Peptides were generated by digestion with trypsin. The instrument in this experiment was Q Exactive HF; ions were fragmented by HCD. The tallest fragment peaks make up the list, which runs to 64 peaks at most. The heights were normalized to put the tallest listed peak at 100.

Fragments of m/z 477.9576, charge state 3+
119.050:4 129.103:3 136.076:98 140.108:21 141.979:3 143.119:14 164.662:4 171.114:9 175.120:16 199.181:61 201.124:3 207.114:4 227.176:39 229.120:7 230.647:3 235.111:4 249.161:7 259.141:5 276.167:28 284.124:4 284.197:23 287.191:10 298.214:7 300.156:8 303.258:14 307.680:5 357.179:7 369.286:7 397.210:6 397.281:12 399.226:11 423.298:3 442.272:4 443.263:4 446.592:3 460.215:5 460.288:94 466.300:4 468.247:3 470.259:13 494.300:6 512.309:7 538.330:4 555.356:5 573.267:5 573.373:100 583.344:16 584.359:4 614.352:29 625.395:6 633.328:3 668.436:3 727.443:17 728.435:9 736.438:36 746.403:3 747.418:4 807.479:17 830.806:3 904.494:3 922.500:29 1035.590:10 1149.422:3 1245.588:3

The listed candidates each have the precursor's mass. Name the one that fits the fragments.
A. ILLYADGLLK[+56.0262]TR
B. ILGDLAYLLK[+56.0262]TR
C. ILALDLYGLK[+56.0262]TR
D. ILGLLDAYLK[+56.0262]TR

D, peptide ILGLLDAYLK[+56.0262]TR.

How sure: 90%
Peak labels: Imm-Y 136.076; int LG-28 143.119; int LG 171.114; y(1) 175.120; a(2) 199.181; int LD-28 201.124; int AY-28 207.114; b(2) 227.176; int LD 229.120; y(3)^2+ 230.647; int AY 235.111; y(2)-17 259.141; y(2) 276.167; b(3) 284.197; y(4)^2+ 287.191; int LK[+56.0262] 298.214; int LDA 300.156; a(4) 369.286; b(4) 397.281; int GLLD 399.226; y(3)-17 443.263; y(3) 460.288; y(4) 573.373; b(6) 625.395; y(5) 736.438; y(6) 807.479; y(7)-18 904.494; y(7) 922.500; y(8) 1035.590